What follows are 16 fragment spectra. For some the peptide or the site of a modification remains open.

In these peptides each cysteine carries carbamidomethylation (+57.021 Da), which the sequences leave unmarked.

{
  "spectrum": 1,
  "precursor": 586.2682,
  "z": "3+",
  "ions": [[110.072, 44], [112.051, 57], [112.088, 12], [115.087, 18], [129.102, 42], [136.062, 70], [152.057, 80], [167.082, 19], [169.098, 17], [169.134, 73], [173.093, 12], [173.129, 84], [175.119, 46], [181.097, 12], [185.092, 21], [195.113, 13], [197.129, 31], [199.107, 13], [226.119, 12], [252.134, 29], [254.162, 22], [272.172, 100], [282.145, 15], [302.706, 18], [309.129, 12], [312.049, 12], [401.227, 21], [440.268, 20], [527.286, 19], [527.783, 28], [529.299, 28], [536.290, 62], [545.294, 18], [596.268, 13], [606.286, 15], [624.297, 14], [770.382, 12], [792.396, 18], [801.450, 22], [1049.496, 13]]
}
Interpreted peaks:
m/z 175.119: y1 +R
m/z 272.172: y2 +P
m/z 169.098: b2 +AP
m/z 624.297: b7
m/z 792.396: b9 +PA
m/z 254.162: y2-H2O
m/z 770.382: y8-H3PO4
m/z 606.286: b7-H2O
m/z 112.088: immonium R-NH3
Best candidate: APSPSPSPAPPSGSST[Phospho]PR
Estimated confidence: very weak, 35%
Next best: APSPSPSPAPPSGSS[Phospho]TPR (very weak, 25%); APSPSPSPAPPSGS[Phospho]STPR (very weak, 20%); APSPSPSPAPPS[Phospho]GSSTPR (very weak, 10%)
The doubt is over which residue is modified.
Source protein: DnaJ domain-containing protein (NCU06052, Q7S4Z8)

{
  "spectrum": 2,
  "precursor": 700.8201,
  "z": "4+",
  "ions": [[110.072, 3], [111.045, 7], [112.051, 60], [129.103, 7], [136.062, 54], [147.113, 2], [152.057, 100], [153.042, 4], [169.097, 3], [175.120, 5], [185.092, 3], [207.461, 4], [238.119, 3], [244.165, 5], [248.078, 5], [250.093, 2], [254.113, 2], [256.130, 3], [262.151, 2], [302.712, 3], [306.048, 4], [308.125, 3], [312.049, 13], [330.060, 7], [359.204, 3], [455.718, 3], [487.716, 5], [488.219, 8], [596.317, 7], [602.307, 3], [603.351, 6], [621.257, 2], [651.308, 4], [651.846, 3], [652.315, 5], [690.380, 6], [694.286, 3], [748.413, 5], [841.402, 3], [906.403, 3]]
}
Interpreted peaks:
m/z 175.120: y1 +R
m/z 262.151: y2 +S
m/z 359.204: y3 +P
m/z 694.286: y6 +PAS[Phospho]
m/z 596.317: y6-H3PO4
Best candidate: KPNDQQQEAQAAEPTVNQEPAS[Phospho]PSR
Estimated confidence: weak, 60%
Next best: anything else (weak, 40%)

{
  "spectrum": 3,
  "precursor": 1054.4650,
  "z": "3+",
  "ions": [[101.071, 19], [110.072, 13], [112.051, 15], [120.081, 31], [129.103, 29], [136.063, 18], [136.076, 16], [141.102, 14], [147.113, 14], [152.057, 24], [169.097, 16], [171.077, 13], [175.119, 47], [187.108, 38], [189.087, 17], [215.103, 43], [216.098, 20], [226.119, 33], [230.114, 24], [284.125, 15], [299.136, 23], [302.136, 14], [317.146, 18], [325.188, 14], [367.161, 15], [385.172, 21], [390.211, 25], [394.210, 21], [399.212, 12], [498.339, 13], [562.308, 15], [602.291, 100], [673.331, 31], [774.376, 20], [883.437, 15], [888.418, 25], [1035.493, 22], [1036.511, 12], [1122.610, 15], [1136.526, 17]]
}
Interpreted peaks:
m/z 175.119: y1 +R
m/z 390.211: y3 +NT
m/z 602.291: y5 +PD
m/z 673.331: y6 +A
m/z 774.376: y7 +T
m/z 888.418: y8 +N
m/z 1035.493: y9 +F
m/z 1136.526: y10 +T
m/z 215.103: b2 +DV
m/z 302.136: b3 +S
m/z 284.125: b3-H2O
m/z 385.172: b4-H2O
m/z 187.108: a2
m/z 141.102: int PA-CO
m/z 169.097: int PA
m/z 171.077: int ST-H2O
m/z 189.087: int ST
m/z 216.098: int QS
m/z 226.119: int QP
m/z 230.114: int TQ
m/z 299.136: int STQ-H2O
m/z 317.146: int STQ
m/z 325.188: int PQV
m/z 101.071: immonium Q
m/z 120.081: immonium F
Best candidate: DVSTQPQVS[Phospho]PAEEQSFSQTFNTAPDNTR
Estimated confidence: weak, 55%
Next best: DVSTQPQVSPAEEQSFS[Phospho]QTFNTAPDNTR (very weak, 15%); DVSTQPQVSPAEEQS[Phospho]FSQTFNTAPDNTR (very weak, 10%); DVST[Phospho]QPQVSPAEEQSFSQTFNTAPDNTR (very weak, 5%); anything else (very weak, 15%)
The doubt is over which residue is modified.
Source protein: Cephalosporin C regulator 1 (NCU06701, Q7S7M7)

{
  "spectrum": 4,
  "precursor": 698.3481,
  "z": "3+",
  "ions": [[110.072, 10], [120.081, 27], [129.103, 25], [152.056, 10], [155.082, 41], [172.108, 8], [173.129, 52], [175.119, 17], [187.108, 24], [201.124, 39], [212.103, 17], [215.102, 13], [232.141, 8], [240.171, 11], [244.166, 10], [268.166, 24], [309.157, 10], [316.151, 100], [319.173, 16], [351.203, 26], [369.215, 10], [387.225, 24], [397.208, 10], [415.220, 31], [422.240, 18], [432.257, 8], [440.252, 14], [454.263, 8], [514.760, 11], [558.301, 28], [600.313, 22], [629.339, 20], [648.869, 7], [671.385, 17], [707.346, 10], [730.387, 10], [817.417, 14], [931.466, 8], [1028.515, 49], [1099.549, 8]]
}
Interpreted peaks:
m/z 175.119: y1 +R
m/z 232.141: y2 +G
m/z 319.173: y3 +S
m/z 432.257: y4 +I
m/z 201.124: b2 +SL
m/z 316.151: b3 +D
m/z 415.220: b4 +V
m/z 558.301: y6-H3PO4
m/z 629.339: y7-H3PO4
m/z 730.387: y8-H3PO4
m/z 817.417: y9-H3PO4
m/z 931.466: y10-H3PO4
m/z 1028.515: y11-H3PO4
m/z 514.760: y11-H3PO4^2+
m/z 1099.549: y12-H3PO4
m/z 397.208: b4-H2O
m/z 173.129: a2
m/z 387.225: a4
m/z 155.082: int PG
m/z 187.108: int DV-CO
m/z 212.103: int PN
m/z 215.102: int DV
m/z 268.166: int IPG
m/z 369.215: int PGLT
m/z 440.252: int PGLTA
Best candidate: SLDVIPGLTAPNSTAGS[Phospho]ISGR
Estimated confidence: very strong, 98%
Bonds covered: 7 of 20
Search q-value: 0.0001
Source protein: Ammonium transporter (NCU01065, Q1K8A3)

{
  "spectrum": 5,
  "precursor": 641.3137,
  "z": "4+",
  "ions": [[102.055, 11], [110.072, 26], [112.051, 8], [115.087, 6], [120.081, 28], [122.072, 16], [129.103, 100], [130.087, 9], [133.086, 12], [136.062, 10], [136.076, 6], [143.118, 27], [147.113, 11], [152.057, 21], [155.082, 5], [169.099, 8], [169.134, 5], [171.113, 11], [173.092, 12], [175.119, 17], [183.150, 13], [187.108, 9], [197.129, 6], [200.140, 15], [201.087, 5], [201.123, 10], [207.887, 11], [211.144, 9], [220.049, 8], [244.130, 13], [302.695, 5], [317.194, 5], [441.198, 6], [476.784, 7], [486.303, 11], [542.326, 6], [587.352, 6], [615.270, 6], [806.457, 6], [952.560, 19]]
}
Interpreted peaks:
m/z 147.113: y1 +K
m/z 486.303: y4 +PNK
m/z 952.560: y9
m/z 476.784: y9^2+
m/z 200.140: b2 +AK
m/z 542.326: b6
m/z 129.103: y1-H2O
m/z 130.087: y1-NH3
m/z 102.055: immonium E
Best candidate: AKTAAVAES[Phospho]DDEDVKPGPSKPNKK
Estimated confidence: weak, 55%
Next best: anything else (weak, 45%)

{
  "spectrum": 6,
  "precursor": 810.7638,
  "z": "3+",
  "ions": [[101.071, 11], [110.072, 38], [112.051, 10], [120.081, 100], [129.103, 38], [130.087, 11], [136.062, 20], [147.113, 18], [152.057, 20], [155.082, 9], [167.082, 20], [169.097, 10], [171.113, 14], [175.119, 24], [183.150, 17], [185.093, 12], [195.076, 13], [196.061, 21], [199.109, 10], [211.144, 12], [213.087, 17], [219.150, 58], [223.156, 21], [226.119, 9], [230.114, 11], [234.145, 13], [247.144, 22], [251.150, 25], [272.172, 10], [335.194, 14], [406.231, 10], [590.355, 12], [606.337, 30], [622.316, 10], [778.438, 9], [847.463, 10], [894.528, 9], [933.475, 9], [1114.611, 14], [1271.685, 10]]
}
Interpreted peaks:
m/z 147.113: y1 +K
m/z 234.145: y2 +S
m/z 335.194: y3 +T
m/z 406.231: y4 +A
m/z 590.355: y6 +LA
m/z 847.463: y9 +AAD
m/z 1114.611: y12 +PGL
m/z 606.337: y13^2+ +P
m/z 894.528: y18^2+
m/z 247.144: b2 +FV
m/z 129.103: y1-H2O
m/z 130.087: y1-NH3
m/z 219.150: a2
m/z 155.082: int PG
m/z 171.113: int GL
m/z 183.150: int PL-CO
m/z 211.144: int PL
m/z 230.114: int TQ
m/z 101.071: immonium Q
m/z 120.081: immonium F
Best candidate: FVTQS[Phospho]PLRPLPPGLAADLAATSK
Estimated confidence: moderate, 80%
Next best: FVT[Phospho]QSPLRPLPPGLAADLAATSK (very weak, 10%)
The doubt is over which residue is modified.
Source protein: Nineteen complex-related protein 2-domain-containing protein (NCU09879, Q7S235)

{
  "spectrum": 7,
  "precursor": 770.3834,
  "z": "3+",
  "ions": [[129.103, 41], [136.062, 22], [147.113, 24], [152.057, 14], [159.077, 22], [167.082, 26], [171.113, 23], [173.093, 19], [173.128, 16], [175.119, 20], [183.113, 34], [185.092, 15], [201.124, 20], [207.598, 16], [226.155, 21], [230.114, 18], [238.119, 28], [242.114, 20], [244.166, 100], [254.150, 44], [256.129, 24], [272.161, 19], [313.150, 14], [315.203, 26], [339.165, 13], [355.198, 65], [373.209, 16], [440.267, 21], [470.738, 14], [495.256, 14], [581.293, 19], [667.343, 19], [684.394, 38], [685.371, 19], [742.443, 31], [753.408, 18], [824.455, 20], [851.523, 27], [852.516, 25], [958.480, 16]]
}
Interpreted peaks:
m/z 147.113: y1 +K
m/z 244.166: y2 +P
m/z 373.209: y3 +E
m/z 684.394: y6 +PTL
m/z 201.124: b2 +LS
m/z 272.161: b3 +A
m/z 958.480: b11
m/z 129.103: y1-H2O
m/z 226.155: y2-H2O
m/z 355.198: y3-H2O
m/z 824.455: y8-H3PO4
m/z 183.113: b2-H2O
m/z 254.150: b3-H2O
m/z 173.128: a2
m/z 159.077: int SA
m/z 167.082: int PS-H2O
m/z 171.113: int AV
m/z 173.093: int TA
m/z 185.092: int PS
m/z 230.114: int SAA
m/z 238.119: int PSA-H2O
m/z 256.129: int PSA
Best candidate: LSAASTATPSAVASATAS[Phospho]PTLEPK
Estimated confidence: strong, 90%
Bonds covered: 7 of 23
Source protein: Glycogenin (gnn, V5ILS6)

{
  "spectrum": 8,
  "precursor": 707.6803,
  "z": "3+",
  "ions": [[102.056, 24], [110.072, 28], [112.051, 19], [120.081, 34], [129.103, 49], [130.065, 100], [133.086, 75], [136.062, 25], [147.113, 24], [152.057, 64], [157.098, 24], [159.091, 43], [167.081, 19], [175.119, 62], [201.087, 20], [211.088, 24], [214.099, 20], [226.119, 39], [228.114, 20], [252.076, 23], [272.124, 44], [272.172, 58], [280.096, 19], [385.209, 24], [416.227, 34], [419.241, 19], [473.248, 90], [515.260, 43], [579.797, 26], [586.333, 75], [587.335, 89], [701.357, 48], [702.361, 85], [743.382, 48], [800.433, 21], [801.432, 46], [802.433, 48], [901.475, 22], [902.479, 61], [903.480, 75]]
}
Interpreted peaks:
m/z 175.119: y1 +R
m/z 419.241: y3 +PF
m/z 201.087: b2 +EA
m/z 272.124: b3 +A
m/z 385.209: b4 +I
m/z 743.382: y7-H3PO4
m/z 102.056: a1
m/z 120.081: immonium F
Best candidate: EAAIPSSPTVVEVPASS[Phospho]PFR
Estimated confidence: moderate, 65%
Next best: EAAIPSSPTVVEVPAS[Phospho]SPFR (very weak, 20%)
The doubt is over which residue is modified.
Source protein: Clockswitch protein CSW-1 (crf10-1, Q7S159)

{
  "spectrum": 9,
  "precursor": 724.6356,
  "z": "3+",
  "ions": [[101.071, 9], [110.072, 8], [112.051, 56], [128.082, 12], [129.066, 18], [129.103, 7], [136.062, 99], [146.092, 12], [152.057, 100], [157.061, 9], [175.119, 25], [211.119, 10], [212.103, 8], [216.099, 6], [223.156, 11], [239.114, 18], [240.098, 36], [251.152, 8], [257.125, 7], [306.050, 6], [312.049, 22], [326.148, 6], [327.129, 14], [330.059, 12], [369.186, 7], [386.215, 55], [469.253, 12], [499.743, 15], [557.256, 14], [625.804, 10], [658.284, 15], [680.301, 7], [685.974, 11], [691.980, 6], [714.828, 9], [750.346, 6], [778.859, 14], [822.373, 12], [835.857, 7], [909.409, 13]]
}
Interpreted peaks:
m/z 175.119: y1 +R
m/z 386.215: y3 +PN
m/z 257.125: b2 +QQ
m/z 369.186: y3-NH3
m/z 469.253: y4-H3PO4
m/z 499.743: y9-H3PO4^2+
m/z 557.256: y10-H3PO4^2+
m/z 658.284: y12-H3PO4^2+
m/z 714.828: y13-H3PO4^2+
m/z 750.346: y14-H3PO4^2+
m/z 778.859: y15-H3PO4^2+
m/z 822.373: y16-H3PO4^2+
m/z 909.409: y18-H3PO4^2+
m/z 239.114: b2-H2O
m/z 240.098: b2-NH3
m/z 326.148: b3-H2O
m/z 327.129: b3-NH3
m/z 101.071: a1
m/z 691.980: precursor-H3PO4^3+
m/z 216.099: int SGA
Best candidate: QQSSSGAISDDNSGRDT[Phospho]PNR
Estimated confidence: strong, 90%
Next best: QQSSSGAISDDNS[Phospho]GRDTPNR (very weak, 5%)
The doubt is over which residue is modified.
Bonds covered: 3 of 19
Source protein: Uncharacterized protein (NCU08695, Q7S855)

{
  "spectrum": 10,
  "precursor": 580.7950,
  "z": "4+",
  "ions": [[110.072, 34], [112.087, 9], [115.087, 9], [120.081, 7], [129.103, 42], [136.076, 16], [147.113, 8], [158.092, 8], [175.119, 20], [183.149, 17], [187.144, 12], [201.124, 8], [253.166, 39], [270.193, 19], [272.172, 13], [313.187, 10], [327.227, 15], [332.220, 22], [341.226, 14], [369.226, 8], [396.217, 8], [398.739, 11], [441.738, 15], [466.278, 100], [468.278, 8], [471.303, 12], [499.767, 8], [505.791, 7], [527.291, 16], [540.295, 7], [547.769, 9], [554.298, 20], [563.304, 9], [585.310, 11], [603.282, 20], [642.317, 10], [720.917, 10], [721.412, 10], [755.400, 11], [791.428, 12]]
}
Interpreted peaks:
m/z 147.113: y1 +K
m/z 791.428: y8
m/z 396.217: y8^2+
m/z 603.282: b10^2+
m/z 129.103: y1-H2O
m/z 441.738: b8-H3PO4^2+
m/z 554.298: b10-H3PO4^2+
m/z 112.087: immonium R-NH3
m/z 120.081: immonium F
Best candidate: RFAQRPGS[Phospho]PQPINPGSSSTKK
Estimated confidence: weak, 60%
Next best: anything else (weak, 40%)

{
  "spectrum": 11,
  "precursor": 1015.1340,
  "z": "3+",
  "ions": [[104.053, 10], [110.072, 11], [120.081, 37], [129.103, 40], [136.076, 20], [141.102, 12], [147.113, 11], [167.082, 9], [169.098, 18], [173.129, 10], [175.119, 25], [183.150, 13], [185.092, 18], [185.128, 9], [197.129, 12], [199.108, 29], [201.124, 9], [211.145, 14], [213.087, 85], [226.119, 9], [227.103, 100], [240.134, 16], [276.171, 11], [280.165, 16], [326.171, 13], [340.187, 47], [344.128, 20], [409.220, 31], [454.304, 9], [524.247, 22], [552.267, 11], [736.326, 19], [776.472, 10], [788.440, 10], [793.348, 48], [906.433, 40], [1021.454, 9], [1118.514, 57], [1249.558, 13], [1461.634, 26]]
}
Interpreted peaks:
m/z 175.119: y1 +R
m/z 409.220: y3 +SF
m/z 524.247: y4 +D
m/z 736.326: y6 +PD
m/z 793.348: y7 +G
m/z 906.433: y8 +I
m/z 1021.454: y9 +D
m/z 1118.514: y10 +P
m/z 1249.558: y11 +M
m/z 1461.634: y13 +PD
m/z 276.171: b2 +FK
m/z 173.129: int SI-CO
m/z 183.150: int PL-CO
m/z 185.092: int PD-CO
m/z 185.128: int LA
m/z 199.108: int PE-CO
m/z 201.124: int SI
m/z 211.145: int PL
m/z 213.087: int PD
m/z 227.103: int PE
m/z 326.171: int LPD
m/z 340.187: int IPE
m/z 344.128: int PDM
m/z 552.267: int PELPD
m/z 104.053: immonium M
m/z 120.081: immonium F
Best candidate: FKS[Phospho]PLAMTSSIPELPDMPDIGPDDSFR
Estimated confidence: moderate, 70%
Next best: FKSPLAMTSS[Phospho]IPELPDMPDIGPDDSFR (very weak, 5%); anything else (very weak, 25%)
The doubt is over which residue is modified.

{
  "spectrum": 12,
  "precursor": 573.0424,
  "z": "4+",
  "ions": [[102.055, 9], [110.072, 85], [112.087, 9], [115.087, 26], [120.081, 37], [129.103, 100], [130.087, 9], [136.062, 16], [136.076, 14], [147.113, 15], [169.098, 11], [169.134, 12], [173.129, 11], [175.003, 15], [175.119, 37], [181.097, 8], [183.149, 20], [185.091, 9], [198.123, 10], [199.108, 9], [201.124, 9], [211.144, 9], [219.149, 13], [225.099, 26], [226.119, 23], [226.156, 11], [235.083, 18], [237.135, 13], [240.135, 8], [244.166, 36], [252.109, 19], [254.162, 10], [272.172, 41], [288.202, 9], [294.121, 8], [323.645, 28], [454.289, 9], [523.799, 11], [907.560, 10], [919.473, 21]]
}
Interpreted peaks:
m/z 147.113: y1 +K
m/z 244.166: y2 +P
m/z 907.560: y8
m/z 454.289: y8^2+
m/z 129.103: y1-H2O
m/z 130.087: y1-NH3
m/z 226.156: y2-H2O
m/z 323.645: b5-H3PO4^2+
m/z 102.055: immonium E
m/z 112.087: immonium R-NH3
Best candidate: RRS[Phospho]PS[Phospho]PASSPAKPIEKPVPK
Estimated confidence: weak, 40%
Next best: RRSPS[Phospho]PASS[Phospho]PAKPIEKPVPK (very weak, 10%); anything else (weak, 50%)
The doubt is over which residue is modified.

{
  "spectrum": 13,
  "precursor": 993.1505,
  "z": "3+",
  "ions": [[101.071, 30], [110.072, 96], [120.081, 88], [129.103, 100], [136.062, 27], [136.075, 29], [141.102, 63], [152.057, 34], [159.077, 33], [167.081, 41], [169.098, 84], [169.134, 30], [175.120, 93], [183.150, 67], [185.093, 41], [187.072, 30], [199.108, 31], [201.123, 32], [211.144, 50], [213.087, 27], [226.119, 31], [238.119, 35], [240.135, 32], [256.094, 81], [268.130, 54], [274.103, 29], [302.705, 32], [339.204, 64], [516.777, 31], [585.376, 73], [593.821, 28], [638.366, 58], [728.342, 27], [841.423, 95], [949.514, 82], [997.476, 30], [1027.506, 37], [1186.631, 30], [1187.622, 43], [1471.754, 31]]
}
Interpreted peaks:
m/z 175.120: y1 +R
m/z 638.366: y5
m/z 949.514: y8 +PVD
m/z 728.342: b7
m/z 841.423: b8 +L
m/z 516.777: y9-H3PO4^2+
m/z 1186.631: y11-H3PO4
m/z 593.821: y11-H3PO4^2+
m/z 1471.754: y14-H3PO4
m/z 240.135: int AAP
m/z 339.204: int PIQ
m/z 101.071: immonium Q
m/z 110.072: immonium H
m/z 120.081: immonium F
Best candidate: LGHSEFGLPIQSAAPSTPGT[Phospho]PVDSTFKR
Estimated confidence: strong, 90%
Bonds covered: 5 of 27
Source protein: Acetyl-CoA carboxylase (NCU08535, Q7SBL5)

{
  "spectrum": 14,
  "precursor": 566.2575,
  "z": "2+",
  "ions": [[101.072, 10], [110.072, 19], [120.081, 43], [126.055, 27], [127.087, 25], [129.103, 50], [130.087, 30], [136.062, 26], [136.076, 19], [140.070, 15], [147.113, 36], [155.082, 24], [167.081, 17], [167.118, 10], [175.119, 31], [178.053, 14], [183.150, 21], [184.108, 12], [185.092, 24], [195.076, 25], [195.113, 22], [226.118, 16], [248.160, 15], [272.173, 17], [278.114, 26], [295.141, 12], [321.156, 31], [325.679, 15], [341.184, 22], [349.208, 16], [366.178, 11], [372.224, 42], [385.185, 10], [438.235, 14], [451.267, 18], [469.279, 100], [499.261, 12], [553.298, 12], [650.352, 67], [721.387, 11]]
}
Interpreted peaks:
m/z 147.113: y1 +K
m/z 248.160: y2 +T
m/z 349.208: y3 +T
m/z 553.298: y5 +GF
m/z 650.352: y6 +P
m/z 325.679: y6^2+
m/z 721.387: y7 +A
m/z 129.103: y1-H2O
m/z 130.087: y1-NH3
m/z 101.072: a1
m/z 226.118: int APG
m/z 120.081: immonium F
Best candidate: QT[Phospho]TAPGFTTK
Estimated confidence: moderate, 80%
Next best: QTT[Phospho]APGFTTK (very weak, 20%)
The doubt is over which residue is modified.
Source protein: Adenylate cyclase (cr-1, Q01631)

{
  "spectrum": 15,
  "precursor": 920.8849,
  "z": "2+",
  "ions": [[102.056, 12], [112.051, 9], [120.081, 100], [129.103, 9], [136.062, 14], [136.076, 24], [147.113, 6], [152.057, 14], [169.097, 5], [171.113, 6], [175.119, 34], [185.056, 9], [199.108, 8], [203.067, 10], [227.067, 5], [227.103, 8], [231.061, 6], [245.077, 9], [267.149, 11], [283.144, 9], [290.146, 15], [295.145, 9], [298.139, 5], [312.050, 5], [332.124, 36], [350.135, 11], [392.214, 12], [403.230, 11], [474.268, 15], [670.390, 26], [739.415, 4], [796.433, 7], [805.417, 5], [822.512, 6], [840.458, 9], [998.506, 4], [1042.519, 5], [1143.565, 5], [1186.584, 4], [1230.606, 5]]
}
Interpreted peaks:
m/z 175.119: y1 +R
m/z 290.146: y2 +D
m/z 403.230: y3 +I
m/z 474.268: y4 +A
m/z 670.390: y6 +PV
m/z 203.067: b2 +DS
m/z 350.135: b3 +F
m/z 739.415: y7-H3PO4
m/z 840.458: y8-H3PO4
m/z 1042.519: y10-H3PO4
m/z 1143.565: y11-H3PO4
m/z 1230.606: y12-H3PO4
m/z 185.056: b2-H2O
m/z 332.124: b3-H2O
m/z 171.113: int VA
m/z 120.081: immonium F
m/z 136.076: immonium Y
Best candidate: DSFYSTSDTS[Phospho]PVAIDR
Estimated confidence: strong, 95%
Bonds covered: 7 of 15
Source protein: Inheritance of peroxisomes protein 1 (NCU02359, Q7S4W7)

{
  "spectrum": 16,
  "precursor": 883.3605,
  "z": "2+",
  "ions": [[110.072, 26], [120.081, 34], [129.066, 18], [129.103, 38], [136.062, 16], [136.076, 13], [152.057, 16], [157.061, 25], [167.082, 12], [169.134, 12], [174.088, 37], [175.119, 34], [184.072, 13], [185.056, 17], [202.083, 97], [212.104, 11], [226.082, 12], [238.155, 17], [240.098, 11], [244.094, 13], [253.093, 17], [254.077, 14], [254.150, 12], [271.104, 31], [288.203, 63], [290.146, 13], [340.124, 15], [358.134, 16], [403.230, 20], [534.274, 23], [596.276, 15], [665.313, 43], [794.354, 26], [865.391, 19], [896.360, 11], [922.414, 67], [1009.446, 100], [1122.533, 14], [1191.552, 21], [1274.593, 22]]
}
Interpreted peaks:
m/z 288.203: y2 +RL
m/z 403.230: y3 +D
m/z 534.274: y4 +M
m/z 665.313: y5 +M
m/z 794.354: y6 +E
m/z 865.391: y7 +A
m/z 922.414: y8 +G
m/z 1009.446: y9 +S
m/z 1122.533: y10 +L
m/z 202.083: b2 +NS
m/z 1191.552: y11-H3PO4
m/z 596.276: y11-H3PO4^2+
m/z 184.072: b2-H2O
m/z 185.056: b2-NH3
m/z 271.104: b3-H2O
m/z 358.134: b4-H2O
m/z 174.088: a2
m/z 129.066: int GA
Best candidate: NSSSTS[Phospho]LSGAEMMDRL
Estimated confidence: strong, 85%
Next best: NSS[Phospho]STSLSGAEMMDRL (very weak, 5%)
The doubt is over which residue is modified.
Bonds covered: 10 of 15
Source protein: DNA-binding protein cre-1 (cre-1, O59958)

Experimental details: The origin of the sample is Neurospora crassa. The study asks how Neurospora crassa changes protein phosphorylation in the first minutes after sensing plant cell wall-related sugars. Sucrose-grown wild-type mycelium was starved briefly, then shifted for 2 min to D-galacturonic acid plus L-rhamnose, D-glucose, D-xylose, cellobiose or glucomannodextrins, or kept for 1 h without carbon, with 4 biological replicates. Global proteome and IMAC-enriched phosphoproteome were measured label-free. Digestion protease: trypsin. Acquired on Q Exactive.